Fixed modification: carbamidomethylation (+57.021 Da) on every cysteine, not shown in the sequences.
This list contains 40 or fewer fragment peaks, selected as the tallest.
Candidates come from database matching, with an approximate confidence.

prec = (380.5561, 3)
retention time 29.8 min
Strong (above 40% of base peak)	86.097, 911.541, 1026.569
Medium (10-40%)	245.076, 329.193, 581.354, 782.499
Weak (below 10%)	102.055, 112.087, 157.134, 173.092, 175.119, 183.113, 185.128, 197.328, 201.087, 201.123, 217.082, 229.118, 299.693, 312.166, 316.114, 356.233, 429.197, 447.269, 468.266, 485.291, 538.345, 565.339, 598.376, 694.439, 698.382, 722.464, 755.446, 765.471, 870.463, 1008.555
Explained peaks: Imm-L/I (86.10), Imm-E (102.06), Imm-R-NH3 (112.09), int. AL-CO (157.13), int. EA-CO (173.09), y1 (175.12), int. AL (185.13), int. EA (201.09), a2 (201.12), int. DE-CO (217.08), b2 (229.12), int. DE (245.08), y5++ (299.69), y3-NH3 (312.17), int. DEA (316.11), y3 (329.19), y6++ (356.23), b4 (429.20), y8-H2O++ (447.27), y4-NH3 (468.27), y4 (485.29), y5-NH3 (581.35), y5 (598.38), y6-NH3 (694.44), y7-NH3 (765.47), y7 (782.50), y8 (911.54), y9-H2O (1008.56), y9 (1026.57)
Likeliest peptide: LDEALLRPGR, very strong, 99%
Modifications: none; Monoisotopic mass: 1138.6459 Da; Mass error: +0.5 ppm; Cleavages seen: 8 of 9; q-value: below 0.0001; Source protein: Uncharacterized protein (SMACR_02616, A0A8S9A4N4); Order taken from the database: P8-G9

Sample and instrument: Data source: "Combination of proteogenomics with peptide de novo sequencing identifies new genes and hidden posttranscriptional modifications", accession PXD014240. The biological material was derived from Sordaria macrospora. Sample details: strain: R19027 (wild type); genotype: wild type; genome: PRJNA391581; material: mycelium; time: 7 days; medium: BMM liquid medium; method: trypsin digestion, pH 8. The peptides result from digestion with trypsin.